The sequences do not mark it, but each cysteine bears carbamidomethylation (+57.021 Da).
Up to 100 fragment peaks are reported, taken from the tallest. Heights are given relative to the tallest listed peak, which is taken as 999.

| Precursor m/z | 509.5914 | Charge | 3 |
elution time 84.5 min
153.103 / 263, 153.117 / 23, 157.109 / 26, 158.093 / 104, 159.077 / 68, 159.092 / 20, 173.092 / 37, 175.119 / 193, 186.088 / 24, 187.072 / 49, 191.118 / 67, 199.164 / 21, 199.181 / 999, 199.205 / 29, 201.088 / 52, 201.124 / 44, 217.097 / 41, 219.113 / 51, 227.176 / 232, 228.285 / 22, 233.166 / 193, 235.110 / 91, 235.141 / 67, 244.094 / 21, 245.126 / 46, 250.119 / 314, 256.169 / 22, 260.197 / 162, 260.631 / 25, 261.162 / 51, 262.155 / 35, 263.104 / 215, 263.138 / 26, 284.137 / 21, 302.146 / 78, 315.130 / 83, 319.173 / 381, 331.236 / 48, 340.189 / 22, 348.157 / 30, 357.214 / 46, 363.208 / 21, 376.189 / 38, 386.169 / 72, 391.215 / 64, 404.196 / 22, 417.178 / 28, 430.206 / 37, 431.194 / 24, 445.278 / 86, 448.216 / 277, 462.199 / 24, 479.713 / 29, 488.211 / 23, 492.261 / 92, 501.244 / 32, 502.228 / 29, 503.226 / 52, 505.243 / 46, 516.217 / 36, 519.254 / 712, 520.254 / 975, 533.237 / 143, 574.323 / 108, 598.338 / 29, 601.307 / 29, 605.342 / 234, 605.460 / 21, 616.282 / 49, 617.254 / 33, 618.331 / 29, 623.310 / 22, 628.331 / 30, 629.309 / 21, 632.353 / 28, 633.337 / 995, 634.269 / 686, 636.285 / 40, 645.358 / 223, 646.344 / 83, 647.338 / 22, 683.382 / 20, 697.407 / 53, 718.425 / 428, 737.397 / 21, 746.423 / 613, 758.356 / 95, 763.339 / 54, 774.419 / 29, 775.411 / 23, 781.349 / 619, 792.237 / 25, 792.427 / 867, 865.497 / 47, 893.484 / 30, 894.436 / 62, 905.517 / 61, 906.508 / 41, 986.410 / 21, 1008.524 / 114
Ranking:
1. RSFELLFDAEGSR (prob. 99%)
Modified residues: none; Elemental formula: C67H103N19O22; Matched intensity: 55%; Bond coverage: 9 of 12
Fragment matches:
| m/z | ion |
|---|---|
| 157.109 | y1-H2O |
| 158.093 | y1-NH3 |
| 159.077 | DA-CO internal |
| 173.092 | AE-CO internal |
| 175.119 | y1 |
| 187.072 | DA internal |
| 201.088 | AE internal |
| 217.097 | SF-H2O internal |
| 233.166 | LF-CO internal |
| 235.110 | SF internal |
| 245.126 | y2-NH3 |
| 260.631 | b4^2 |
| 261.162 | LF internal |
| 262.155 | y2 |
| 263.104 | FD internal |
| 302.146 | y3-NH3 |
| 319.173 | y3 |
| 376.189 | LFD internal |
| 430.206 | y4-H2O |
| 431.194 | y4-NH3 |
| 448.216 | y4 |
| 492.261 | a4 |
| 501.244 | y5-H2O |
| 502.228 | y5-NH3 |
| 503.226 | b4-NH3 |
| 519.254 | y5 |
| 520.254 | b4 |
| 605.342 | a5 |
| 617.254 | y6-NH3 |
| 633.337 | b5 |
| 718.425 | a6 |
| 746.423 | b6 |
| 763.339 | y7-H2O |
| 781.349 | y7 |
| 865.497 | a7 |
| 893.484 | b7 |
| 894.436 | y8 |
| 1008.524 | b8 |
Likely interfering peptide: LIFAENAIK, charge 2, m/z 509.80; its peaks: b2 227.176, y2 260.197, y3 331.236, y4 445.278, b5 574.323, y6 645.358, y7 792.427, y8 905.517

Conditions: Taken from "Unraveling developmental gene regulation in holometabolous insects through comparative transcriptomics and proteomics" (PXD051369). The specimen is from Bombyx mori. Sample conditions: material: whole animal; time: pupa, day 3 post-pupation; stage: pupa. Proteins were digested with trypsin. Fragmentation: HCD; instrument: Orbitrap Exploris 480.